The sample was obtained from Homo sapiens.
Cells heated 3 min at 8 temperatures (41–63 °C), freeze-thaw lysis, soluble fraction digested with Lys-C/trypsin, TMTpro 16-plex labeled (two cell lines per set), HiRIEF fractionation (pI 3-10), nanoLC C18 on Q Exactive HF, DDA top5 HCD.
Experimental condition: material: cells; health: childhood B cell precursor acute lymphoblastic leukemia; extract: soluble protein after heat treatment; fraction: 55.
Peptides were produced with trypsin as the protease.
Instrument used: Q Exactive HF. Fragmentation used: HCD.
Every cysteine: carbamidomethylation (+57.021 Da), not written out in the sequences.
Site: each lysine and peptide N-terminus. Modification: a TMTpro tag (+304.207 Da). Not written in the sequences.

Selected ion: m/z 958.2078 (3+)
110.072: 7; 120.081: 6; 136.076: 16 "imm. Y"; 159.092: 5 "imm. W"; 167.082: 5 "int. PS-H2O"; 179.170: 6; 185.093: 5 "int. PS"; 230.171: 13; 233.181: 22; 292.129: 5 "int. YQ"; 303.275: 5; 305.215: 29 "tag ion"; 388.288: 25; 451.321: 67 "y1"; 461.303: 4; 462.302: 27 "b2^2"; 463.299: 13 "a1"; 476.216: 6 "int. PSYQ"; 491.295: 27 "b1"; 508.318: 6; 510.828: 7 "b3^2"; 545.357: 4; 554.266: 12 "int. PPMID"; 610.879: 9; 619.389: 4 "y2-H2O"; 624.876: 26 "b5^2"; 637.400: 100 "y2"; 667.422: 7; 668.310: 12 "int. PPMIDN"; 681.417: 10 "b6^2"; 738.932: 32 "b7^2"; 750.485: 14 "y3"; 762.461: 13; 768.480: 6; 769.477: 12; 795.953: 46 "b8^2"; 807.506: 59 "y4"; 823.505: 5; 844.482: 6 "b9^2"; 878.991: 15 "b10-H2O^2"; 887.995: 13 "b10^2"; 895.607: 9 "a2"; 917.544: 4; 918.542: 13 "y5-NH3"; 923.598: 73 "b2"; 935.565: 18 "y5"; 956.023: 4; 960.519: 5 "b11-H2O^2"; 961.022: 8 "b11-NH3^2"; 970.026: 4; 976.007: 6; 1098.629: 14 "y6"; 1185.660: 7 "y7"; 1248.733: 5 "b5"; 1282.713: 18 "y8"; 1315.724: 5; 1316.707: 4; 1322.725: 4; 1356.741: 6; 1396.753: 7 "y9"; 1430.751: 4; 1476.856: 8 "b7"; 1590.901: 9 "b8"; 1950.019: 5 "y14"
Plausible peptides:
#1 WKPPMIDNPSYQGIWK: 99%
Chemical formula: C117[13C]21H209N25[15N]6O32S
Monoisotopic mass: 2871.5927 Da
Intensity explained: 80%
Bond coverage: 14 of 15
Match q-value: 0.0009
Measured neutral mass: 2871.602 Da
Order not shown by the fragments: P4-M5